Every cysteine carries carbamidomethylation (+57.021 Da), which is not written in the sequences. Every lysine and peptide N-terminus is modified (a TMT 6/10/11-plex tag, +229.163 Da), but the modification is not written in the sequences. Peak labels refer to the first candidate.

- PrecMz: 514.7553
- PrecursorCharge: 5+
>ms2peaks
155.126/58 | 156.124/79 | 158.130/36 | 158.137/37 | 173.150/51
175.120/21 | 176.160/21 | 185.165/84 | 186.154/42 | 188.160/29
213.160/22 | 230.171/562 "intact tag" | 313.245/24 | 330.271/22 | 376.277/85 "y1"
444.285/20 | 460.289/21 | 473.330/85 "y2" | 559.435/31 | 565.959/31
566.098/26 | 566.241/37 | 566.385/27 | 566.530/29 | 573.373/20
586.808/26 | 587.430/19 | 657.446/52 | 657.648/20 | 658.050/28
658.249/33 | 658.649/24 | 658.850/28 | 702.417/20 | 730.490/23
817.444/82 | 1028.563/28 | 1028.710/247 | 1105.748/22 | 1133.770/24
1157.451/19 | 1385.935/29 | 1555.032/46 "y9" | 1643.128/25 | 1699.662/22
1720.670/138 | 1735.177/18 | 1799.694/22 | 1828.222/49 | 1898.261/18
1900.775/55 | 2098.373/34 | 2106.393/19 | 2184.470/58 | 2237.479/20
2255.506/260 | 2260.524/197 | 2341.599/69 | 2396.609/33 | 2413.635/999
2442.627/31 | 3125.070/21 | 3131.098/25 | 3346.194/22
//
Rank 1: AKKPAGAAKKPK
Confidence: 0.90
Molecular formula: C102[13C]24H219N23[15N]6O25
Monoisotopic mass: 2568.7384 Da
Cleavages seen: 3 of 11
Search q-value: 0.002
Precursor neutral mass: 2568.740 Da
Residues the ladder does not order: A1-K3, P4-K10

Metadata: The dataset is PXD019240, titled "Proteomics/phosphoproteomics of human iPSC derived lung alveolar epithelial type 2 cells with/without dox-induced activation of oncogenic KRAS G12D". The sample originates from Homo sapiens. Sample details: strain: iPSC line with NKX2-1 GFP and SFTPC tdTomato reporters; material: iPSC-derived alveolar epithelial type 2 cells; genotype: doxycycline-inducible KRAS G12D in AAVS1; extract: phosphopeptide enrichment; tmt mix: doxycycline vs vehicle. Protease for the digest: trypsin. Spectra from Q Exactive HF-X. The peak lists were processed by MaxQuant, which moves fragments of known charge to their 1+ m/z.